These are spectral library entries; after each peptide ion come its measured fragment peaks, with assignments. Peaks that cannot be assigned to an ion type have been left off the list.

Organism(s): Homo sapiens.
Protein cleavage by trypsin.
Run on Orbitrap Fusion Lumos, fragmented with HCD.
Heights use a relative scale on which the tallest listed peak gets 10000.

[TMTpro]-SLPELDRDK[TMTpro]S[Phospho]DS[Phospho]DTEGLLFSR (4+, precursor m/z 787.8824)
120.081;3681 = imm(F)
175.119;3672 = y1
305.214;5542 = intact tag
392.246;2969 = b1
409.220;1586 = y3
505.331;4286 = b2
522.304;1916 = y4
615.836;3143 = b8^2
616.343;4557 = b8^2 M+1
692.409;5777 = y6
731.427;3156 = b4
763.389;3617 = precursor-H3PO4^4
821.452;2200 = y7
922.499;10000 = y8
959.537;2458 = b6
1037.527;2601 = y9
1106.549;5201 = y10-H3PO4
1221.576;1885 = y11-H3PO4
1321.665;3824 = b18-H3PO4^2
Conf.: high, 99%

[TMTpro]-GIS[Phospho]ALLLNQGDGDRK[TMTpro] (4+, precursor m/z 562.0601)
304.214;972 = y2^2
305.214;5524 = intact tag
362.236;2507 = b1
390.238;2535 = y4^2
451.320;1415 = y1
475.320;2332 = b2
476.263;1040 = y6^2
540.292;1008 = y7^2
540.794;1168 = y7^2 M+1
544.342;7696 = b3-H3PO4
588.800;993 = y8-NH3^2
597.314;3615 = y8^2
615.379;10000 = b4-H3PO4
645.343;658 = y9-NH3^2
653.855;2912 = y9^2
654.357;4468 = y9^2 M+1
710.397;1100 = y10^2
713.356;1256 = b4
728.463;6425 = b5-H3PO4
826.440;1720 = b5
841.546;1593 = b6-H3PO4
Conf.: high, 99%

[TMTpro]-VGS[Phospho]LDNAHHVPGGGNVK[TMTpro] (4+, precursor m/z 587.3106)
110.071;3135 = imm(H)
155.081;428 = int(PG)
209.140;550 = int(HV-CO)
212.103;398 = int(PGG)
237.135;413 = int(HV)
247.130;248 = int(HH-CO)
269.125;568 = int(PGGG)
275.125;302 = int(HH)
305.215;1310 = intact tag
374.194;273 = int(HHV)
383.168;1169 = int(PGGGN)
404.283;930 = b1
451.320;10000 = y1
458.265;487 = y7-NH3^2
461.305;792 = b2
482.236;347 = int(PGGGNV)
530.326;716 = b3-H3PO4
540.792;2103 = b8-H3PO4^2
550.389;1106 = y2
589.780;400 = b8^2
609.321;3511 = b9-H3PO4^2
643.410;398 = b4-H3PO4
644.858;565 = y10-NH3^2
658.310;931 = b9^2
658.856;1973 = b10-H3PO4^2
758.437;924 = b5-H3PO4
761.448;341 = y5-NH3
818.469;620 = y6-NH3
849.935;246 = b15-H3PO4^2
856.413;264 = b5
872.480;635 = b6-H3PO4
915.522;792 = y7-NH3
943.517;2365 = b7-H3PO4
1041.494;428 = b7
1080.576;1024 = b8-H3PO4
Conf.: high, 99%